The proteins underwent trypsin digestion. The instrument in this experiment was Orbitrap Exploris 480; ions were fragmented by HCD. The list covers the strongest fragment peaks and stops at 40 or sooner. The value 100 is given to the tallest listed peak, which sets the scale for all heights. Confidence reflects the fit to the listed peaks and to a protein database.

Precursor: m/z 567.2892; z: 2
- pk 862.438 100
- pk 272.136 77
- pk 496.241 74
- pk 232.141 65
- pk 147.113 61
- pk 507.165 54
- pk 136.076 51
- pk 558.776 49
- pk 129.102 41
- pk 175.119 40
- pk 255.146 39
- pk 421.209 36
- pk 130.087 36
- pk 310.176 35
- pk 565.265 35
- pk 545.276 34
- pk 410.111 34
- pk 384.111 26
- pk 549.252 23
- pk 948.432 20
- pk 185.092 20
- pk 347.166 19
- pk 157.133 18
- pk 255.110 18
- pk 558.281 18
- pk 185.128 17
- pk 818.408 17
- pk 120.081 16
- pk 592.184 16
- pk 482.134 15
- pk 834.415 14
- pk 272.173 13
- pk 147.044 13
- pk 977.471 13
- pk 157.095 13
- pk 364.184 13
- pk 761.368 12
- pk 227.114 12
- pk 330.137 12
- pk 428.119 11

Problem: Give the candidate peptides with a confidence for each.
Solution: RDPSASFTPR (firm, 99%)

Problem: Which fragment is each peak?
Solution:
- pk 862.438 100 y8
- pk 272.136 77 b2
- pk 496.241 74 ?
- pk 232.141 65 ?
- pk 147.113 61 ?
- pk 507.165 54 ?
- pk 136.076 51 ?
- pk 558.776 49 precursor-17^2
- pk 129.102 41 ?
- pk 175.119 40 y1
- pk 255.146 39 y2-17
- pk 421.209 36 ?
- pk 130.087 36 ?
- pk 310.176 35 ?
- pk 565.265 35 ?
- pk 545.276 34 ?
- pk 410.111 34 ?
- pk 384.111 26 ?
- pk 549.252 23 ?
- pk 948.432 20 ?
- pk 185.092 20 ?
- pk 347.166 19 ?
- pk 157.133 18 ?
- pk 255.110 18 b2-17
- pk 558.281 18 precursor-18^2
- pk 185.128 17 ?
- pk 818.408 17 ?
- pk 120.081 16 imm F
- pk 592.184 16 ?
- pk 482.134 15 ?
- pk 834.415 14 ?
- pk 272.173 13 y2
- pk 147.044 13 ?
- pk 977.471 13 y9
- pk 157.095 13 ?
- pk 364.184 13 ?
- pk 761.368 12 ?
- pk 227.114 12 ?
- pk 330.137 12 ?
- pk 428.119 11 ?

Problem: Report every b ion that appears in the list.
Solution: b2.

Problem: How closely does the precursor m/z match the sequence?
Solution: The deviation from the calculated m/z of 567.2885 is +1.2 ppm.

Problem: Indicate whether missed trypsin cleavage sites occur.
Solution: Missed sites: 1, after R1.